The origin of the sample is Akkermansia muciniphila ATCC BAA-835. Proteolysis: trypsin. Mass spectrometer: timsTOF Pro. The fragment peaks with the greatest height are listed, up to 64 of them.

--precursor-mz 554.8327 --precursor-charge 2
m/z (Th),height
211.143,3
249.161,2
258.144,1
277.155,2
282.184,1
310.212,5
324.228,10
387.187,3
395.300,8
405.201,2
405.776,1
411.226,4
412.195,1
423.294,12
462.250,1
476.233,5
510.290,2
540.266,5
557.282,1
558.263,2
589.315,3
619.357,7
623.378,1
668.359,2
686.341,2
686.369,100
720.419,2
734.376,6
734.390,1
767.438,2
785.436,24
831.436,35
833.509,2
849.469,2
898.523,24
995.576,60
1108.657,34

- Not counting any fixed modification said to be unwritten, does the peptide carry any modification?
  No modifications to list.

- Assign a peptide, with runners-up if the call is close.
    LPLVPLAEEK: very high, 99%

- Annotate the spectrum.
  {"211.143": "b2", "258.144": "y2-18", "310.212": "internal PLV", "324.228": "b3", "387.187": "y3-18", "395.300": "a4", "405.201": "y3", "423.294": "b4", "476.233": "y4", "540.266": "internal PLAEE", "589.315": "y5", "668.359": "y6-18", "686.369": "y6", "785.436": "y7", "833.509": "b8", "898.523": "y8", "995.576": "y9", "1108.657": "p"}

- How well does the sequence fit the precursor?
  The theoretical m/z is 554.8343, which gives an error of -2.8 ppm.

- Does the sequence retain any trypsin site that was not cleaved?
  None were missed.

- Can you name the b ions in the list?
  b2, b3, b4 and b8.